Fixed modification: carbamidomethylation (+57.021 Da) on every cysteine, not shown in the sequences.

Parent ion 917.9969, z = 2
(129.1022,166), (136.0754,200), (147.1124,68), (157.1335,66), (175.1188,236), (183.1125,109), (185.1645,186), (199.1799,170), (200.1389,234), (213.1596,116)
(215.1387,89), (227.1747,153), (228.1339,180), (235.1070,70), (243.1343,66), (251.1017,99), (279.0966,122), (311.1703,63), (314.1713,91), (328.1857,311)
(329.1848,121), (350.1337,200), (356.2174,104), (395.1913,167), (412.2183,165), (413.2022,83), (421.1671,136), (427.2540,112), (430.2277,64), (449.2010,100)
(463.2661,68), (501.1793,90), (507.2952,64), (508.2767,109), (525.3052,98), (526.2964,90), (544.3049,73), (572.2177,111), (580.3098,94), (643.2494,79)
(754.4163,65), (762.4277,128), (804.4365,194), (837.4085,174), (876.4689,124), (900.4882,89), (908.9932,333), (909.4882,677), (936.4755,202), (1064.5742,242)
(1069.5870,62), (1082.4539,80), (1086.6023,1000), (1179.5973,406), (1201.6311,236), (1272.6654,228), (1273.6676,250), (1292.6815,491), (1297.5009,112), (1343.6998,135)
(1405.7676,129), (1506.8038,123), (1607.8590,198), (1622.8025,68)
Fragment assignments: immonium Y (136.0754) | y1 (175.1188) | internal II-CO (199.1799) | a2 (200.1389) | internal TI (215.1387) | internal II (227.1747) | b2 (228.1339) | internal LE (243.1343) | b3-H2O (311.1703) | b3 (329.1848) | b4-H2O (412.2183) | b4-NH3 (413.2022) | b4 (430.2277) | b5-H2O (525.3052) | y4 (580.3098) | y13 2+ (804.4365) | y6 (837.4085) | parent-H2O 2+ (908.9932) | parent-NH3 2+ (909.4882) | y7 (936.4755) | y8 (1064.5742) | y9 (1179.5973) | y10 (1292.6815) | y11 (1405.7676) | y12 (1506.8038) | y13 (1607.8590)
Proposed sequence: QVTTIIDKVQEYLER (99%)
Modified residues: none; Chemical formula: C81H135N21O27; Calculated monoisotopic mass: 1833.9836 Da; Bonds covered: 10 of 14; Protein's organism: Nasonia vitripennis; Neutral mass: 1833.979 Da
Likely also present: IVDYAADPLNGFNAVVR, charge 2, m/z 917.48; its peaks: b2 (213.1596) | b3 (328.1857) | y7 (762.4277) | y8 (876.4689) | y10 (1086.6023) | y11 (1201.6311) | y12 (1272.6654) | y13 (1343.6998)

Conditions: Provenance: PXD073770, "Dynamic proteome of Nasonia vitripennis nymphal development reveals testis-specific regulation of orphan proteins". The sample was sourced from Nasonia vitripennis. The peptides result from digestion with trypsin. Measurements were performed with Q Exactive HF as the instrument.